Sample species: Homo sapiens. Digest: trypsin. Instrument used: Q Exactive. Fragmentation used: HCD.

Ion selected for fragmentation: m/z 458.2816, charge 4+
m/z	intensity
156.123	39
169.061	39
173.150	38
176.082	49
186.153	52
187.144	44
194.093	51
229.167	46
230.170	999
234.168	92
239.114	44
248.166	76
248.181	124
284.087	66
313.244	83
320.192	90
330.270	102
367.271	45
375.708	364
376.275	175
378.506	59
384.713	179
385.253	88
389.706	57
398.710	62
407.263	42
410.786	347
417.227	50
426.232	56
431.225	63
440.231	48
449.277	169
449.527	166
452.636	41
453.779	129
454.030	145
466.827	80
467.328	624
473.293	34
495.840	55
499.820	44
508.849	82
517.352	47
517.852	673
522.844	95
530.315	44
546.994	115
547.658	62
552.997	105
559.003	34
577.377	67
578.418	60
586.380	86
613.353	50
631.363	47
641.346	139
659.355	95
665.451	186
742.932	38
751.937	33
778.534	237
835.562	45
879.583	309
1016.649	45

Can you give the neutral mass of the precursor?
Neutral mass = 4 × (m/z − 1.00728) = 1829.097 Da.

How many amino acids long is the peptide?
Peptide length = 10 residues.

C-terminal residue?
Lysine, symbol K.

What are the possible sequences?
EGDK[+229.1629]HTLSK[+229.1629]K[+229.1629] (very high)

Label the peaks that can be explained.
y1 (376.275); y2^2+ (367.271); y3^2+ (410.786); y4^2+ (467.328); y5^2+ (517.852); y6^2+ (586.380); b4 (659.355); b5^2+ (398.710); y5-18^2+ (508.849); y6-18^2+ (577.377); b2-18 (169.061); b3-18 (284.087); b4-18 (641.346); b5-18^2+ (389.706); b6-18^2+ (440.231); a4 (631.363); prec-18^4+ (453.779); prec-17^4+ (454.030); int(GDK[+229.1629]) (530.315); whole tag (230.170)

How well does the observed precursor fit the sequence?
-0.3 ppm, based on a calculated m/z of 458.2818.

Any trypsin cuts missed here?
2: after K4 and K9.

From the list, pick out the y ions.
y1, y2, y3, y4, y5 and y6.

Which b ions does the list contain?
b4 and b5.